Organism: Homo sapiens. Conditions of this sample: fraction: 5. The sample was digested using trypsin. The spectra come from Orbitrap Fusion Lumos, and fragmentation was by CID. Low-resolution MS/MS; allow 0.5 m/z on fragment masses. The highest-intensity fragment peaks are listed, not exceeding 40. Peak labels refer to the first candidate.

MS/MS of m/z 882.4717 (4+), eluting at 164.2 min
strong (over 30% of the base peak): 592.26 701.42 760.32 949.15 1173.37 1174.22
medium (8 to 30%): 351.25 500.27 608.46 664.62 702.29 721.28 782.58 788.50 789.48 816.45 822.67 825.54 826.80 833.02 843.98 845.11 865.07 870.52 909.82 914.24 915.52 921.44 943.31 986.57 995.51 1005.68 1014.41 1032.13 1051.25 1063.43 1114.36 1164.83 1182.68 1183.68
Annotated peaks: 351.25 y(4)²⁺, 592.26 a(3), 701.42 y(4), 702.29 y(4) isotope, 788.50 y(5), 789.48 y(5) isotope, 816.45 b(5), 845.11 b(14)²⁺, 1173.37 b(19)²⁺, 1182.68 y(9)
Best match: [TMT6plex]-C[Carbamidomethyl]TEPVFASLANVLGNWENLPSPISPDIK[TMT6plex]
Posterior probability: 0.60
Alternative assignments: something else (0.40)